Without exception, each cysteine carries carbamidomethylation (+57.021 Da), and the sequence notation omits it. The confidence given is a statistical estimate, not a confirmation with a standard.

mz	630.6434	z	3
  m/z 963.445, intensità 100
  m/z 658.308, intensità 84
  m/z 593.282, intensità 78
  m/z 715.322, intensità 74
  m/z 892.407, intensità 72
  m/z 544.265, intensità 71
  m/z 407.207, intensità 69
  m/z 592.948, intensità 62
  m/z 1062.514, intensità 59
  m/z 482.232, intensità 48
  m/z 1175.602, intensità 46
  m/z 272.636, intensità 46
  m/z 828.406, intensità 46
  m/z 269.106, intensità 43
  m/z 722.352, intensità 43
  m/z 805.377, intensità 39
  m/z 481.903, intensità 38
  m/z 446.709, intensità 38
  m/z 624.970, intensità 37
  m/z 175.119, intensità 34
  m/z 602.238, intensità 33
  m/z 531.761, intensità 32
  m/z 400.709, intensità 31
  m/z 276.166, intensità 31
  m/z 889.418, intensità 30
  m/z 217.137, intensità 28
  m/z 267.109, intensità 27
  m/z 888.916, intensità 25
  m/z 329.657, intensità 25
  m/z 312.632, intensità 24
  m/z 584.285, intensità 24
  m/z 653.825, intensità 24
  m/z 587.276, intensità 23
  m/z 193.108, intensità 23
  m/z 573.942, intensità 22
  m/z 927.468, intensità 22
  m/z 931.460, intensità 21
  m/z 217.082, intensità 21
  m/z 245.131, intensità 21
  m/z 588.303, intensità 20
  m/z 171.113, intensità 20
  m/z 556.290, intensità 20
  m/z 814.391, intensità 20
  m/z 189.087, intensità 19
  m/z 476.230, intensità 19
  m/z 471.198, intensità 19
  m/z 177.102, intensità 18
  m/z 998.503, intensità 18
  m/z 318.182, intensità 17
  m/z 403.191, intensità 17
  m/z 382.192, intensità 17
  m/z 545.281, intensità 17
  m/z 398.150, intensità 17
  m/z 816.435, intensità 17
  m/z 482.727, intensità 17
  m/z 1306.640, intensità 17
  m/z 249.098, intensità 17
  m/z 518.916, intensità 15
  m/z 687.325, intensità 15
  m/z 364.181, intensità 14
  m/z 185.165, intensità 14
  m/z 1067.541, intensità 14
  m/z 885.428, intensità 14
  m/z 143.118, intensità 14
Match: IGFEHMIVASFNHMTR
Chance of being right: 99%
Modified residues: none; Molecular formula: C84H128N24O22S2; Calculated monoisotopic mass: 1888.9076 Da; Precursor mass error: +0.4 ppm; Explained intensity: 80%; From protein: Uncharacterized protein (NEMVEDRAFT_v1g246312, A7SN52); Position in protein: 64-79; Taxon: Nematostella vectensis; Residues whose order the peaks leave open: none
What each peak is:
* 175.119 = y1
* 276.166 = y2
* 407.207 = y3
* 544.265 = y4
* 272.636 = y4^2
* 658.308 = y5
* 329.657 = y5^2
* 805.377 = y6
* 403.191 = y6^2
* 892.407 = y7
* 446.709 = y7^2
* 963.445 = y8
* 482.232 = y8^2
* 1062.514 = y9
* 531.761 = y9^2
* 1175.602 = y10
* 588.303 = y10^2
* 1306.640 = y11
* 653.825 = y11^2
* 722.352 = y12^2
* 573.942 = y14^3
* 888.916 = y15^2
* 592.948 = y15^3
* 171.113 = b2
* 318.182 = b3
* 584.285 = b5
* 715.322 = b6
* 828.406 = b7
* 927.468 = b8
* 998.503 = b9
* 1067.541 = b10-H2O
* 143.118 = a2
* 556.290 = a5
* 687.325 = a6
* 624.970 = prec-NH3^3
* 217.137 = int MI-CO
* 245.131 = int MI
* 249.098 = int EH-H2O
* 267.109 = int EH
* 269.106 = int HM
* 382.192 = int HMI
* 398.150 = int EHM
* 471.198 = int GFEH
* 593.282 = y15^3 iso1
* 889.418 = y15^2 iso1

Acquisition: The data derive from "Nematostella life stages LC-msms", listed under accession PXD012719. Biological source: Nematostella vectensis. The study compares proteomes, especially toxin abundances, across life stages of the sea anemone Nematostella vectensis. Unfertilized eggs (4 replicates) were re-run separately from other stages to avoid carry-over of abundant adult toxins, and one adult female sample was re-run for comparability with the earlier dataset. Digestion was done with trypsin. For these measurements the instrument was Q Exactive and fragmentation was done by HCD.